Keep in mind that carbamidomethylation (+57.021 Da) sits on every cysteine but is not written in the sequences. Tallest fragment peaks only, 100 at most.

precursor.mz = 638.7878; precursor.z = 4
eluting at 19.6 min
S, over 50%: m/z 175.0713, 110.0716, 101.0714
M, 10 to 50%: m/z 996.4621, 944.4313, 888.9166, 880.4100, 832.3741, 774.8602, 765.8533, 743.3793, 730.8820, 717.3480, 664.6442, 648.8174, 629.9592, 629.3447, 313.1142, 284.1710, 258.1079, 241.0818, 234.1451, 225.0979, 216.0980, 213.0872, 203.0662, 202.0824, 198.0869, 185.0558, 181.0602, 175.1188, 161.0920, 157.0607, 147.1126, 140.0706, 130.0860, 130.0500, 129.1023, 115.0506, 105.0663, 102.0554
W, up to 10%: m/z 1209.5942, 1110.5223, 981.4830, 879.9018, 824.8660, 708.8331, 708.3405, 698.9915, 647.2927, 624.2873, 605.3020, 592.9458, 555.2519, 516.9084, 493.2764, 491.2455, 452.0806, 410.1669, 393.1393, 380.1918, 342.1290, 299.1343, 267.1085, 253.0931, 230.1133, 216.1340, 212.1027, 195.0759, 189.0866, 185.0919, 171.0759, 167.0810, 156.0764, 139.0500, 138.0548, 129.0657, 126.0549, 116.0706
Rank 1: DSQETSQLDDHSVETHSREHSK (prob. 0.99)
PTMs: none; Theoretical neutral mass: 2551.1171 Da; Intensity explained: 65%; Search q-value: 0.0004; Protein: Secreted phosphoprotein 1 (SPP1, F7AYC1); Protein's organism: Equus caballus; Order taken from the database: D1-S2, Q3-T5, S6-Q7, T15-H16, S17-H20
Explained peaks: 101.07 Imm-Q | 102.06 Imm-E | 110.07 Imm-H | 129.10 y_1-18 | 130.09 y_1-17 | 147.11 y_1 | 161.09 int(TS-28) | 171.08 int(TS-18) | 175.07 a_2 | 185.06 b_2-18 | 189.09 int(TS) | 198.09 int(SQ-18) | 203.07 b_2 | 216.10 int(SQ) | 216.13 y_2-18 | 225.10 int(HS) | 230.11 int(QE-28) | 234.15 y_2 | 253.09 int(DH) | 258.11 int(QE) | 267.11 int(EH) | 313.11 b_3-18 | 491.25 y_8^2 | 516.91 y_13^3 | 555.25 y_14^3 | 592.95 y_15^3 | 605.30 y_10^2 | 648.82 y_11^2 | 664.64 y_17^3 | 708.34 y_12-18^2 | 708.83 y_12-17^2 | 717.35 y_12^2 | 743.38 y_6 | 765.85 y_13-18^2 | 774.86 y_13^2 | 832.37 y_14^2 | 880.41 y_15-17^2 | 888.92 y_15^2 | 944.43 y_16-17^2 | 981.48 y_8 | 996.46 y_17^2 | 1110.52 y_9 | 1209.59 y_10

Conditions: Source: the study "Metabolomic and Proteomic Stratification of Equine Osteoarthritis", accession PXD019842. Taxonomy: Equus caballus. Experimental condition: material: synovial fluid; extract: ProteoMiner depleted. Proteins were subjected to digestion with trypsin. Instrument of acquisition: Q Exactive.